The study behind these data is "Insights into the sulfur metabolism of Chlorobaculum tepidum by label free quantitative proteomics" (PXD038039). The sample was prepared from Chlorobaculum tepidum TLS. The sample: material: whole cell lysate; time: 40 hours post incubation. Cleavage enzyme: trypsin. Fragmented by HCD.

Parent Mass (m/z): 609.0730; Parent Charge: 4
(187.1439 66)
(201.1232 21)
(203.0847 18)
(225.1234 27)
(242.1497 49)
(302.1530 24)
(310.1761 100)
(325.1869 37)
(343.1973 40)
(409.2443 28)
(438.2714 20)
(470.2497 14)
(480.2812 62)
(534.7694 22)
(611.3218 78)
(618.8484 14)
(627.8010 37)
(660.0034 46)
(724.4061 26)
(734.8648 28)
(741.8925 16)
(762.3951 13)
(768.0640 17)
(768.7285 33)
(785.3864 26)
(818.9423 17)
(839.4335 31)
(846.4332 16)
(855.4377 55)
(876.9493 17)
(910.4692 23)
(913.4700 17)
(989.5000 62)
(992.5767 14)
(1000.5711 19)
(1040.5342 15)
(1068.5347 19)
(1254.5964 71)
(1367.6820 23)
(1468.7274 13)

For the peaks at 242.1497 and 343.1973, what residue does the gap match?
Gap 101.0476: threonine (T), residue mass 101.0477.

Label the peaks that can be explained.
- y2, 310.1761
- y3, 409.2443
- y4, 480.2812
- y5, 611.3218
- y6, 724.4061
- y7, 839.4335
- y8, 910.4692
- y14^2, 818.9423
- y17^2, 989.5000
- y17^3, 660.0034
- b2, 242.1497
- b3, 343.1973
- b15^2, 855.4377
- b2-NH3, 225.1234
- b3-H2O, 325.1869
- b4-H2O, 438.2714
- b15-H2O^2, 846.4332
- internal-MA, 203.0847
- internal-MAV, 302.1530

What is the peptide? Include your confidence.
IQTLPEDKRAEIEADIMAVYK
Confidence: near certain

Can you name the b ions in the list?
b2, b3 and b15.

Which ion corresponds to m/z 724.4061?
What appears at m/z 724.4061 is y6, namely the last 6 residues (IMAVYK), charge 1+.

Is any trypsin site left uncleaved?
The enzyme failed to cut after K8 and R9, giving a count of 2.

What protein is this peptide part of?
Isocitrate dehydrogenase [NADP] (icd, Q8KFH5), residues 305 to 325.